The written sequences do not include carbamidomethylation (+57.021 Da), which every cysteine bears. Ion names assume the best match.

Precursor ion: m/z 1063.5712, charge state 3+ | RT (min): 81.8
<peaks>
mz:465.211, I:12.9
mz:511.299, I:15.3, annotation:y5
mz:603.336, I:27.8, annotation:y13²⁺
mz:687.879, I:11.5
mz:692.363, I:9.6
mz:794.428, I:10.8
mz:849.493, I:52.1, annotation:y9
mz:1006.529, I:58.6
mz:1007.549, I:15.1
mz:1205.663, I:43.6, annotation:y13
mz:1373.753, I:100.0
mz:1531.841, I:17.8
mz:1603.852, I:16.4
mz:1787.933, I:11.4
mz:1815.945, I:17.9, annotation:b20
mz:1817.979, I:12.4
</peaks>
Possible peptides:
1. AAATPARPAAQPGNVNVAGTPAPTGTPAVAPAAPR | toss-up, 60%
2. another sequence or form | toss-up, 40%
Precursor neutral mass: 3187.692 Da

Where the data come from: Sample organism: Caenorhabditis elegans. The sample: material: whole animals, neuronal proteins labelled by TurboID; genotype: pan-neuronal pkc-1(A160E) gain of function; pan-neuronal TurboID; time: young adult; extract: streptavidin-enriched proteins, total peptides. Proteins were subjected to digestion with trypsin. Instrument = Q Exactive HF; fragmentation = HCD.